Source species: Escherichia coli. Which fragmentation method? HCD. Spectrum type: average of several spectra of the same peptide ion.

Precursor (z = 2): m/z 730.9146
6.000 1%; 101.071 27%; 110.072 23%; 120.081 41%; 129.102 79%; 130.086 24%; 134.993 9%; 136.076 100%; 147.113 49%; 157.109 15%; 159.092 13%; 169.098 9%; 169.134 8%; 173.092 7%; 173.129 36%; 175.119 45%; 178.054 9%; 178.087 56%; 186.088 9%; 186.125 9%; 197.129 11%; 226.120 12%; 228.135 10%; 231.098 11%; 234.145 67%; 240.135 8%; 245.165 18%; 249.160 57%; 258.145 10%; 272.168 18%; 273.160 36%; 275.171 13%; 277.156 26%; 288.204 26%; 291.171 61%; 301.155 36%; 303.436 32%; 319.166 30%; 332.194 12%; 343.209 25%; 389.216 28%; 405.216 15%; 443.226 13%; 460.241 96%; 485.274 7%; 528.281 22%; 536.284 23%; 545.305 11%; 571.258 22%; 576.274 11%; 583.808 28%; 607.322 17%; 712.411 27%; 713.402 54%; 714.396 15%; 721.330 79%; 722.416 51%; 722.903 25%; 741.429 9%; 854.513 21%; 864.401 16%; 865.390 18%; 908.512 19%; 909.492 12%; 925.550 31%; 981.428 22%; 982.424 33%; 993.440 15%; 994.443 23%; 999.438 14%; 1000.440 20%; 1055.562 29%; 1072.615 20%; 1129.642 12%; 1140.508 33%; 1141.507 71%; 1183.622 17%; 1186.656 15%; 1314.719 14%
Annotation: y(1) = 147.11; y(2) = 275.17; y(3) = 332.19; y(4) = 389.22; y(5) = 536.28; y(6) = 607.32; b(7) = 741.43; b(8) = 854.51; b(9) = 925.55; b(10) = 1072.62; b(11) = 1129.64; b(12) = 1186.66; b(13) = 1314.72; y(1)-H2O = 129.10; y(1)-NH3 = 130.09; y(2)-NH3 = 258.15; imm(Q) = 101.07; imm(F) = 120.08
Ranking:
- RPISSSLLAFGGQK: almost certain
Modifications: none
Molecular formula: C65H109N19O19
Calculated monoisotopic mass: 1459.8147 Da
Share of listed intensity explained: 21%
Taxon: Escherichia coli
Stretches of unproven order: R1-L7